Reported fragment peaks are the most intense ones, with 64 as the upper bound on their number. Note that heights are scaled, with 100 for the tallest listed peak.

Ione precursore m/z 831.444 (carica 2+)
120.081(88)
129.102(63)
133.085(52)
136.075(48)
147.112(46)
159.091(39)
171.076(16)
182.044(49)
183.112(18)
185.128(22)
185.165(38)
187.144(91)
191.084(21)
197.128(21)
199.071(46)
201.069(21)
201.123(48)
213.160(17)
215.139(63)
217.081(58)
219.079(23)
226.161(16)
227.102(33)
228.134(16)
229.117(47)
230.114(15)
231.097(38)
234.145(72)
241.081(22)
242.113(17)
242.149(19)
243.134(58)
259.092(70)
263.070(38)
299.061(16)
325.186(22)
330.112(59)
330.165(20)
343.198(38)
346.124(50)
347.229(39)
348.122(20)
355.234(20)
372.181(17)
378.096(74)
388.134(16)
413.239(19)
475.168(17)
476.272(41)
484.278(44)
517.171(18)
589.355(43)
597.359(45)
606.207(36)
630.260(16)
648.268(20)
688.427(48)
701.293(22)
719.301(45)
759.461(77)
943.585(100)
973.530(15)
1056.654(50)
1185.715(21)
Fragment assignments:
147.112	y1 +K
234.145	y2 +S
347.229	y3 +I
476.272	y4 +E
589.355	y5 +L
688.427	y6 +V
759.461	y7 +A
943.585	y9 +LA
1185.715	y11 +EL
219.079	b2 +MS
348.122	b3 +E
606.207	b5 +EE
129.102	y1-H2O
201.069	b2-H2O
330.112	b3-H2O
191.084	a2
242.149	int. AAV
330.165	int. EIS
346.124	int. SEE
355.234	int. LAAV
388.134	int. EEE
413.239	int. AVLE
475.168	int. SEEE
Match: MSEEELLAAVLEISK
Certainty: 90%
Calculated mass: 1660.8593 Da
Backbone bonds with an ion: 12 of 14
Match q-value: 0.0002
Source protein: Ubiquitin carboxyl-terminal hydrolase 37 (USP37, Q86T82)
Protein positions: 703-717
Protein's organism: Homo sapiens
Residues the ladder does not order: M1-S2, L7-A8

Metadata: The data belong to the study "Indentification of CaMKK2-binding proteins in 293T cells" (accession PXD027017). The sample under study is from Homo sapiens. Sample conditions: strain: HEK293T; material: cells; genotype: Flag empty vector; treatment: pull-down control (Flag empty vector); extract: anti-Flag immunoprecipitate. Proteolysis was carried out with trypsin. The mass spectrometer used was Q Exactive, with HCD as the fragmentation method.